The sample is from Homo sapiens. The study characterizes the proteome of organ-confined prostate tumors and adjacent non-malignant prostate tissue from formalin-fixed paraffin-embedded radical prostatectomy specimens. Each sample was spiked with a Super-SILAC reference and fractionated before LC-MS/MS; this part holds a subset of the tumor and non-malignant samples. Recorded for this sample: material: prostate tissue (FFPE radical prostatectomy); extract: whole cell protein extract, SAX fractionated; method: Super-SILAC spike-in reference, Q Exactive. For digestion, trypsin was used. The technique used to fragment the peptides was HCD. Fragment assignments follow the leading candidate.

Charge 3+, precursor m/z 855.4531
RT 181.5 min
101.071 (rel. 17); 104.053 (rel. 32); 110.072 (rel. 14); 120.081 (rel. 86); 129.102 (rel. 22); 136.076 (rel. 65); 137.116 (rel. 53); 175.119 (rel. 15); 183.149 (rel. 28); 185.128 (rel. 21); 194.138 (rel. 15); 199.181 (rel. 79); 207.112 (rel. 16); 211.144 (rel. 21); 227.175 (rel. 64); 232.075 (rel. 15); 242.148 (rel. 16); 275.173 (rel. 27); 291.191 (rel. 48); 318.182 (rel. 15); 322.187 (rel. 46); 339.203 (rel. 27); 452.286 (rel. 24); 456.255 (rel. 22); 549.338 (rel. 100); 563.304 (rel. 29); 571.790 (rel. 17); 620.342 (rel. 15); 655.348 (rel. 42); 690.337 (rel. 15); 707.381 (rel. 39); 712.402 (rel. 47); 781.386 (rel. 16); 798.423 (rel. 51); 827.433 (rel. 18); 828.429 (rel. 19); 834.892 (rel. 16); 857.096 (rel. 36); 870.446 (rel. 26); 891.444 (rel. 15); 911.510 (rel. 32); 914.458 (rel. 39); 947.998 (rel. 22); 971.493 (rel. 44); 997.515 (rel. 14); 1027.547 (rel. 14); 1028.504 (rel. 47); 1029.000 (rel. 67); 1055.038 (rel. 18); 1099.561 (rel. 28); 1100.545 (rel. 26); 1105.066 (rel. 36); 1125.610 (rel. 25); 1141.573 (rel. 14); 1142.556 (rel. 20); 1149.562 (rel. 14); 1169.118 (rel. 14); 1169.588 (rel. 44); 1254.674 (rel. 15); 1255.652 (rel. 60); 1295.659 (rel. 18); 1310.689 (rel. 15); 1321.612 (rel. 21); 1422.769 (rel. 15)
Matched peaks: 175.119 [y1]; 322.187 [y2]; 707.381 [y6]; 870.446 [y7]; 971.493 [y8]; 1099.561 [y9]; 655.348 [y11++]; 1422.769 [y12]; 1105.066 [y19++]; 1169.588 [y20++]; 227.175 [b2]; 914.458 [b8]; 1027.547 [b9]; 571.790 [b10++]; 1255.652 [b11]; 199.181 [a2]; 183.149 [int(LP-CO)]; 185.128 [int(AL)]; 211.144 [int(LP)]; 242.148 [int(IQ)]; 339.203 [int(PIQ)]; 452.286 [int(LPIQ)]; 101.071 [imm. Q]; 120.081 [imm. F]; 136.076 [imm. Y]
Peptide: LLEGEESRIN(+0.98)LPIQTYSALNFR (prob. 0.98)
Mods: deamidation on N10
Elemental formula: C114H182N30O37
Theoretical neutral mass: 2563.3282 Da
Explained intensity: 47%
Bond coverage: 12 of 21
Order taken from the database: G4-R8, P12-I13, S17-N20